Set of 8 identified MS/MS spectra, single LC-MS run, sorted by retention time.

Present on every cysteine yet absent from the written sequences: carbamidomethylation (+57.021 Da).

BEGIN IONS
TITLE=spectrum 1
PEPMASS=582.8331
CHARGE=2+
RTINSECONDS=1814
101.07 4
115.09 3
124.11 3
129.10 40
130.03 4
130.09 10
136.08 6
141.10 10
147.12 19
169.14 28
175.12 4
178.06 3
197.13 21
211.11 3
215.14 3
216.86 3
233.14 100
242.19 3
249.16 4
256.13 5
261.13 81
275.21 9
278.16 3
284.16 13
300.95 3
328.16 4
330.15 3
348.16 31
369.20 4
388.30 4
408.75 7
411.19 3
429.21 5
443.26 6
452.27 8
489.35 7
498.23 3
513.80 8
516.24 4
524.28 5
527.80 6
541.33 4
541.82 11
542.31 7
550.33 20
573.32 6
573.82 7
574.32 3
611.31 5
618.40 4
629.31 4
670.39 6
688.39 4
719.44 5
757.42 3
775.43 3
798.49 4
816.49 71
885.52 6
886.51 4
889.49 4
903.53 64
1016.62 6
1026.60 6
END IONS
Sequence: M(+15.99)LSPTETLKK picked at isotope +1
Probability correct: 99%
Identified fragments: 147.12 is y1 | 275.21 is y2 | 388.30 is y3 | 489.35 is y4 | 618.40 is y5 | 719.44 is y6 | 816.49 is y7 | 408.75 is y7++ | 903.53 is y8 | 452.27 is y8++ | 1016.62 is y9 | 261.13 is b2 | 348.16 is b3 | 129.10 is y1-H2O | 130.09 is y1-NH3 | 885.52 is y8-H2O | 443.26 is y8-H2O++ | 197.13 is b2-CH4SO | 284.16 is b3-CH4SO | 330.15 is b3-H2O | 611.31 is b6-CH4SO | 233.14 is a2 | 550.33 is parent-CH4SO++ | 573.32 is parent-H2O++ | 215.14 is int(TL) | 242.19 is int(LK) | 328.16 is int(PTE) | 429.21 is int(PTET) | 670.39 is int(PTETLK) | 573.82 is parent-H2O++ M+1

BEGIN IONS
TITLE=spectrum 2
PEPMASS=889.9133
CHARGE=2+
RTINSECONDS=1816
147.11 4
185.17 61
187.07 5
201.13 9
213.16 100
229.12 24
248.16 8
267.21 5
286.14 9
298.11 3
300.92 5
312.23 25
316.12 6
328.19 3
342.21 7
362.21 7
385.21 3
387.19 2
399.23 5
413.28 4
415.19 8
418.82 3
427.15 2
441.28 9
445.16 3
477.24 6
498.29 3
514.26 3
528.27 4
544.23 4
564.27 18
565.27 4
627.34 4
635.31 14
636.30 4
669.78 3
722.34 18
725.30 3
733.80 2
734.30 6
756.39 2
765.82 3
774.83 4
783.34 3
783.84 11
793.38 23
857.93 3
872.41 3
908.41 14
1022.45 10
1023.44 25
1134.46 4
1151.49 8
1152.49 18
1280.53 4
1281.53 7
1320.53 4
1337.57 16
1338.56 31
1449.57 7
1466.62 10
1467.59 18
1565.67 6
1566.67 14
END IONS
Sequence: VIVEGEEN(+0.98)DASASDNTK
Probability correct: 99%
Identified fragments: 147.11 is y1 | 248.16 is y2 | 362.21 is y3 | 477.24 is y4 | 564.27 is y5 | 635.31 is y6 | 722.34 is y7 | 793.38 is y8 | 908.41 is y9 | 1023.44 is y10 | 1152.49 is y11 | 1281.53 is y12 | 1338.56 is y13 | 669.78 is y13++ | 1467.59 is y14 | 734.30 is y14++ | 1566.67 is y15 | 783.84 is y15++ | 213.16 is b2 | 312.23 is b3 | 441.28 is b4 | 498.29 is b5 | 627.34 is b6 | 756.39 is b7 | 1134.46 is y11-H2O | 1320.53 is y13-H2O | 1449.57 is y14-H2O | 725.30 is y14-H2O++ | 774.83 is y15-H2O++ | 185.17 is a2 | 413.28 is a4 | 187.07 is int(EG) | 201.13 is int(VE-CO) | 229.12 is int(VE) | 286.14 is int(VEG) | 298.11 is int(EGE-H2O) | 316.12 is int(EGE) | 342.21 is int(IVE) | 399.23 is int(IVEG) | 415.19 is int(VEGE) | 445.16 is int(EGEE)

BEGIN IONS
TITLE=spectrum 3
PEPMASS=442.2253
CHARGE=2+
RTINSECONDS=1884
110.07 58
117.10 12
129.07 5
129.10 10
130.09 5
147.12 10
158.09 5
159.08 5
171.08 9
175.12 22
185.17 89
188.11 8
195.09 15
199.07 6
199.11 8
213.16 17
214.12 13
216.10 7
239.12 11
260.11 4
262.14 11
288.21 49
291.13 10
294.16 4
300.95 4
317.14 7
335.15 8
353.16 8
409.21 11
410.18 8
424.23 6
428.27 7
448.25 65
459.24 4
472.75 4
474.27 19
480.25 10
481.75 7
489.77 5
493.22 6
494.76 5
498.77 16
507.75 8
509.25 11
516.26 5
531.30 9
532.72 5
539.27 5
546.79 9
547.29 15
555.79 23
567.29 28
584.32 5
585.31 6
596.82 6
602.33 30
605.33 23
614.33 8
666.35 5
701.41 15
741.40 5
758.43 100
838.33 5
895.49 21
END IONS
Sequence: ESVSAFDK picked at isotope +1
Probability correct: 90%
Identified fragments: 147.12 is y1 | 262.14 is y2 | 409.21 is y3 | 480.25 is y4 | 567.29 is y5 | 666.35 is y6 | 129.10 is y1-H2O | 130.09 is y1-NH3 | 199.07 is b2-H2O

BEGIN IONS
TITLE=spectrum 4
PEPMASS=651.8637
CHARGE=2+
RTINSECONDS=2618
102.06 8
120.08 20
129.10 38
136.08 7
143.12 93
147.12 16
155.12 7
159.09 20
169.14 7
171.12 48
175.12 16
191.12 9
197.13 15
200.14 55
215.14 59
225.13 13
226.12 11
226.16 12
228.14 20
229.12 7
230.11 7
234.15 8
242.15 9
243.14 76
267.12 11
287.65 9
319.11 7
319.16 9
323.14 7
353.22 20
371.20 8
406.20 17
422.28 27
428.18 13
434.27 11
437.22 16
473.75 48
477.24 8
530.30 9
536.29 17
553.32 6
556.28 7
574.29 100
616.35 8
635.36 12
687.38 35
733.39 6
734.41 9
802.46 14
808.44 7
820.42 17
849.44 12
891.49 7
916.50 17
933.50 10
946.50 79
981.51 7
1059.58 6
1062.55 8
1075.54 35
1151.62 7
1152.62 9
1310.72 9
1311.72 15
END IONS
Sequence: ELLPDNSVSISK picked at isotope +1
Probability correct: 99%
Identified fragments: 147.12 is y1 | 234.15 is y2 | 434.27 is y4 | 734.41 is y7 | 849.44 is y8 | 946.50 is y9 | 473.75 is y9++ | 1059.58 is y10 | 530.30 is y10++ | 243.14 is b2 | 129.10 is y1-H2O | 225.13 is b2-H2O | 102.06 is a1 | 215.14 is a2

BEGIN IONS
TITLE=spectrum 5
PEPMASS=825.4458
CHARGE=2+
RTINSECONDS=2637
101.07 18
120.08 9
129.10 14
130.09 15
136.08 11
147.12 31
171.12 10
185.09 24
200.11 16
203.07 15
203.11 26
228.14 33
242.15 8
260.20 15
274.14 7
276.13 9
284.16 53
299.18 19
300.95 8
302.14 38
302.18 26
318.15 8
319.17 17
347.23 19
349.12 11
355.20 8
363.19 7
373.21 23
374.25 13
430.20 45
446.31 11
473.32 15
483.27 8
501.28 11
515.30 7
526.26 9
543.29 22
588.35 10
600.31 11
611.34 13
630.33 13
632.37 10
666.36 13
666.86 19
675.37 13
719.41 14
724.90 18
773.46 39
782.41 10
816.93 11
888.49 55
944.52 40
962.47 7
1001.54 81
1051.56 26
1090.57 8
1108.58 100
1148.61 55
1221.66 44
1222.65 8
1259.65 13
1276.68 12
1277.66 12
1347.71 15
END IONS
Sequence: TTVAQFGPQSGEVSIK picked at isotope +1
Probability correct: 99%
Identified fragments: 147.12 is y1 | 260.20 is y2 | 347.23 is y3 | 446.31 is y4 | 632.37 is y6 | 719.41 is y7 | 944.52 is y9 | 1001.54 is y10 | 1148.61 is y11 | 1276.68 is y12 | 1347.71 is y13 | 203.11 is b2 | 302.18 is b3 | 373.21 is b4 | 501.28 is b5 | 129.10 is y1-H2O | 130.09 is y1-NH3 | 1259.65 is y12-NH3 | 185.09 is b2-H2O | 284.16 is b3-H2O | 355.20 is b4-H2O | 483.27 is b5-H2O | 630.33 is b6-H2O | 299.18 is int(VAQ) | 101.07 is imm(Q) | 120.08 is imm(F)

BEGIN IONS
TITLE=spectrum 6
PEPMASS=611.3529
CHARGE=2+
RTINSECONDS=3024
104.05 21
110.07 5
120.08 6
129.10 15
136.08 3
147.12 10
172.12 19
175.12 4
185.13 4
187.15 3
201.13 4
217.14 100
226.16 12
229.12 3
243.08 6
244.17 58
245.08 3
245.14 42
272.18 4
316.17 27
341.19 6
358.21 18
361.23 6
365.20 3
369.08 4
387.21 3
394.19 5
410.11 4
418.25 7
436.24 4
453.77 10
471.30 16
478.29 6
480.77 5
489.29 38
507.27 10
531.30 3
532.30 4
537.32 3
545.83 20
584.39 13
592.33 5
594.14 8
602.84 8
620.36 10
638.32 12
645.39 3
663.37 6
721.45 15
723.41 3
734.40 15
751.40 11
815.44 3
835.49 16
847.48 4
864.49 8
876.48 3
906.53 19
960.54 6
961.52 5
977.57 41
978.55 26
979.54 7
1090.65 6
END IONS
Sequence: MLAANHILNPK
Probability correct: 99%
Identified fragments: 147.12 is y1 | 244.17 is y2 | 358.21 is y3 | 471.30 is y4 | 584.39 is y5 | 721.45 is y6 | 361.23 is y6++ | 835.49 is y7 | 418.25 is y7++ | 906.53 is y8 | 453.77 is y8++ | 977.57 is y9 | 489.29 is y9++ | 1090.65 is y10 | 545.83 is y10++ | 245.14 is b2 | 316.17 is b3 | 387.21 is b4 | 638.32 is b6 | 751.40 is b7 | 864.49 is b8 | 129.10 is y1-H2O | 226.16 is y2-H2O | 341.19 is y3-NH3 | 960.54 is y9-NH3 | 480.77 is y9-NH3++ | 537.32 is y10-NH3++ | 217.14 is a2 | 602.84 is parent-NH3++ | 185.13 is int(LA) | 365.20 is int(NHI) | 394.19 is int(AANH) | 436.24 is int(ANHI) | 478.29 is int(NHIL) | 104.05 is imm(M) | 110.07 is imm(H)

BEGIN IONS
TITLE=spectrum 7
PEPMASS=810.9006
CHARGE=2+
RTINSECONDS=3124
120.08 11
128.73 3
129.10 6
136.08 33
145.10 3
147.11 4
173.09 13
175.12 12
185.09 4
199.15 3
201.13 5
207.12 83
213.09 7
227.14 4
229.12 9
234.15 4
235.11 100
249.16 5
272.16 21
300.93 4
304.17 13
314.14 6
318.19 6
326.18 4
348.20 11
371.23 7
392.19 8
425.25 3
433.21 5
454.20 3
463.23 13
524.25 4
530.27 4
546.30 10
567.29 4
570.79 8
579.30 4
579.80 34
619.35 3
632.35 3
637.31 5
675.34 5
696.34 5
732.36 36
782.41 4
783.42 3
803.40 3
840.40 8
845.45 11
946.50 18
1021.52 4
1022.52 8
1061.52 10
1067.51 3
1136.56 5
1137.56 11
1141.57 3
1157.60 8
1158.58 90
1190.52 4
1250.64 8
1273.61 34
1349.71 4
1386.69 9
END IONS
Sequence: AYIDPN(+0.98)TLGELEER
Probability correct: 99%
Identified fragments: 175.12 is y1 | 304.17 is y2 | 433.21 is y3 | 546.30 is y4 | 675.34 is y5 | 732.36 is y6 | 845.45 is y7 | 946.50 is y8 | 1061.52 is y9 | 1158.58 is y10 | 579.80 is y10++ | 1273.61 is y11 | 637.31 is y11++ | 1386.69 is y12 | 235.11 is b2 | 348.20 is b3 | 463.23 is b4 | 570.79 is y10-H2O++ | 207.12 is a2 | 185.09 is int(DP-CO) | 201.13 is int(ID-CO) | 213.09 is int(DP) | 229.12 is int(ID) | 272.16 is int(TLG) | 314.14 is int(PN(+0.98)T) | 326.18 is int(IDP) | 392.19 is int(YID) | 136.08 is imm(Y)

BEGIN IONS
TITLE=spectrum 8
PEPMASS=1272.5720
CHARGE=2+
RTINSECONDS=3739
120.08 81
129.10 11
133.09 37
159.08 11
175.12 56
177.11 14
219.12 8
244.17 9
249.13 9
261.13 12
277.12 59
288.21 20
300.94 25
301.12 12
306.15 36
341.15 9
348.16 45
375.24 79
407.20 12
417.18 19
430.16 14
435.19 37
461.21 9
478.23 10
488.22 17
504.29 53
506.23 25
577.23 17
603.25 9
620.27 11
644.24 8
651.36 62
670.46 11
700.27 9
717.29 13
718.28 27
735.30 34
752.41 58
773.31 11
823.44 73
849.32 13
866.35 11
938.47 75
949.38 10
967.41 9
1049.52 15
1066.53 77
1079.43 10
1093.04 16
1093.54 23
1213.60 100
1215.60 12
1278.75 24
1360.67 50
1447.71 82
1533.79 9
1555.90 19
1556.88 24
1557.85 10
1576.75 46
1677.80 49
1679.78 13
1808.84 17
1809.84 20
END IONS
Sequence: SAFEANDMTESFFQDATFESIR picked at isotope +1
Probability correct: 99%
Identified fragments: 175.12 is y1 | 288.21 is y2 | 375.24 is y3 | 504.29 is y4 | 651.36 is y5 | 752.41 is y6 | 823.44 is y7 | 938.47 is y8 | 1066.53 is y9 | 1213.60 is y10 | 1360.67 is y11 | 1447.71 is y12 | 1576.75 is y13 | 1677.80 is y14 | 1808.84 is y15 | 159.08 is b2 | 306.15 is b3 | 435.19 is b4 | 506.23 is b5 | 620.27 is b6 | 735.30 is b7 | 866.35 is b8 | 417.18 is b4-H2O | 488.22 is b5-H2O | 603.25 is b6-NH3 | 717.29 is b7-H2O | 718.28 is b7-NH3 | 849.32 is b8-NH3 | 949.38 is b9-H2O | 407.20 is a4 | 478.23 is a5 | 219.12 is int(AF) | 249.13 is int(TF) | 277.12 is int(FE) | 301.12 is int(AND) | 348.16 is int(AFE) | 430.16 is int(EAND) | 120.08 is imm(F) | 1809.84 is y15 M+1

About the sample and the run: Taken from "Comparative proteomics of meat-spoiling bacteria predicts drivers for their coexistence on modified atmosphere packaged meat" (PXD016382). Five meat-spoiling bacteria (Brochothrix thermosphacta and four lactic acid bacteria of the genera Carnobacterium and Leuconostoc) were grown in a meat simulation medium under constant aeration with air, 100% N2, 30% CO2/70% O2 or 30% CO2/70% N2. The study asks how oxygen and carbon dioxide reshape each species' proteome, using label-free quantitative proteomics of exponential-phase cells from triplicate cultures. The sample: material: bacterial cells; medium: meat simulation medium; time: exponential growth phase. Enzyme: trypsin. Setup: Q Exactive HF-X, HCD.